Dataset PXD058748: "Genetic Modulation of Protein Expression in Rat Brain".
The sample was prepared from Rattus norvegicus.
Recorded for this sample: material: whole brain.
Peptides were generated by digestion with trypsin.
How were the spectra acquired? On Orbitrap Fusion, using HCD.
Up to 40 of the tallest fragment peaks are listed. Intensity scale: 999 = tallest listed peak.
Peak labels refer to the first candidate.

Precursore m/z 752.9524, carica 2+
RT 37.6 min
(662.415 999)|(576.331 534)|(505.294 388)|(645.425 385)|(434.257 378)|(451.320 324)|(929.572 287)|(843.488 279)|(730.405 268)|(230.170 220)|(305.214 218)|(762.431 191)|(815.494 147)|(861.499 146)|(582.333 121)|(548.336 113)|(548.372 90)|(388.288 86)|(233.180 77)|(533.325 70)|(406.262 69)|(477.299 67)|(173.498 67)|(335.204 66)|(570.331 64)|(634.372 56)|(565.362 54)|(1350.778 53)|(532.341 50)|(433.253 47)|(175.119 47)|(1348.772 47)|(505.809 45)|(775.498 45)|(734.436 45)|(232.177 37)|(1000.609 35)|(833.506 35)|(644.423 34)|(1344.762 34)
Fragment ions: 451.320: y1 +K[+304.2071]; 565.362: y2 +N; 662.415: y3 +P; 775.498: y4 +I; 929.572: y6 +PG; 1000.609: y7 +A; 434.257: b1 +[+304.2071]-E; 505.294: b2 +A; 576.331: b3 +A; 730.405: b5 +PG; 843.488: b6 +I; 815.494: y5-17; 406.262: a1; 477.299: a2; 548.336: a3; 305.214: whole tag
First choice: [+304.2071]-EAAPGIPNK[+304.2071]
Probability correct: 99%
Could also be: none
Chemical formula: C55[13C]14H115N13[15N]4O19; Intensity explained: 67%; Bonds covered: 7 of 8; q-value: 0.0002; Taxon: Rattus norvegicus; Observed mass: 1503.890 Da; Residues the ladder does not order: P4-G5